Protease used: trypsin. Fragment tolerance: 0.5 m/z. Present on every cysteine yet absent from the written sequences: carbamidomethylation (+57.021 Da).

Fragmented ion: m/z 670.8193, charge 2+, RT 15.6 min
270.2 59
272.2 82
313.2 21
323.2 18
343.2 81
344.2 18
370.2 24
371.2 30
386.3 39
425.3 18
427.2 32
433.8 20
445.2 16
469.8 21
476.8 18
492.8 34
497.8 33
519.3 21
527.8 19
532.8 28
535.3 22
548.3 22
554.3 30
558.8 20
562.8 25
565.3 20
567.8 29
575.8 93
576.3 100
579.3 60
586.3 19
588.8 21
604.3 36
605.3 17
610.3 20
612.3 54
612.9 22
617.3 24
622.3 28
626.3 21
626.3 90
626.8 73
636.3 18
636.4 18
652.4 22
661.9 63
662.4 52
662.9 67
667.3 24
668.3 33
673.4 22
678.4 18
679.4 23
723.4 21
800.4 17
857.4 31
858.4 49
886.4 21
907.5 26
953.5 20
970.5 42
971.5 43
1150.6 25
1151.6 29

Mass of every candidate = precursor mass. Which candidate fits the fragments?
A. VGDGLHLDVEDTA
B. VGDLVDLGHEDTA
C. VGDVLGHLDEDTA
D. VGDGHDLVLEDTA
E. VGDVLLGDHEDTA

C, sequence VGDVLGHLDEDTA. Matching the b and y ions to the spectrum gives 6 for A, 7 for B, 11 for C, 6 for D and 9 for E.

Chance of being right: 0.99
Peak labels: 272.2 [b3] | 343.2 [a4] | 371.2 [b4] | 535.3 [y10++] | 575.8 [b11++] | 626.3 [b12++] | 661.9 [p-H2O++] | 678.4 [b7] | 800.4 [y7] | 857.4 [y8] | 970.5 [y9] | 1150.6 [b11]